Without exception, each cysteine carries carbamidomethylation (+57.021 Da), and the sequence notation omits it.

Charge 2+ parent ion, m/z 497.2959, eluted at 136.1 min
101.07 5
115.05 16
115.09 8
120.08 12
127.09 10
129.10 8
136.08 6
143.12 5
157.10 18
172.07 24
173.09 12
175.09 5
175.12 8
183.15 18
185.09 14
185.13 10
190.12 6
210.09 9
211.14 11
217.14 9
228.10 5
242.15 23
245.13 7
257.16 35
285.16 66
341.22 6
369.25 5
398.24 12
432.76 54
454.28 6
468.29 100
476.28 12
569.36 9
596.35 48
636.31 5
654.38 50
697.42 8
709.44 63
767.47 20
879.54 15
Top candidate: [Carbamyl]-AGLLQPPVR, 99%
Modifications: carbamylation on the N-terminus | Molecular formula: C44H76N14O12 | Monoisotopic mass: 992.5767 Da | Bonds covered: 6 of 8 | Source protein: Cell division cycle and apoptosis regulator protein 1 (CCAR1, Q8IX12) | Protein positions: 276-284 | Protein's organism: Homo sapiens | Stretches of unproven order: P6-V8
Ion assignments:
101.07 5 Q immonium
115.05 16 b(1)
115.09 8 n/a
120.08 12 n/a
127.09 10 n/a
129.10 8 n/a
136.08 6 n/a
143.12 5 n/a
157.10 18 n/a
172.07 24 b(2)
173.09 12 n/a
175.09 5 n/a
175.12 8 y(1)
183.15 18 n/a
185.09 14 n/a
185.13 10 n/a
190.12 6 n/a
210.09 9 n/a
211.14 11 n/a
217.14 9 n/a
228.10 5 n/a
242.15 23 internal LQ
245.13 7 n/a
257.16 35 a(3)
285.16 66 b(3)
341.22 6 n/a
369.25 5 n/a
398.24 12 b(4)
432.76 54 n/a
454.28 6 n/a
468.29 100 y(4)
476.28 12 n/a
569.36 9 n/a
596.35 48 y(5)
636.31 5 n/a
654.38 50 n/a
697.42 8 n/a
709.44 63 y(6)
767.47 20 n/a
879.54 15 y(8)

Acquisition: Organism: Homo sapiens. The sample: material: cells; strain: 143B.TK- and its rho0 derivative (mixed); method: SILAC labelling, Q Exactive; silac mix: rho0 cells versus parental 143B.TK- cells. The peptides result from digestion with trypsin. The peptide ions were fragmented by HCD.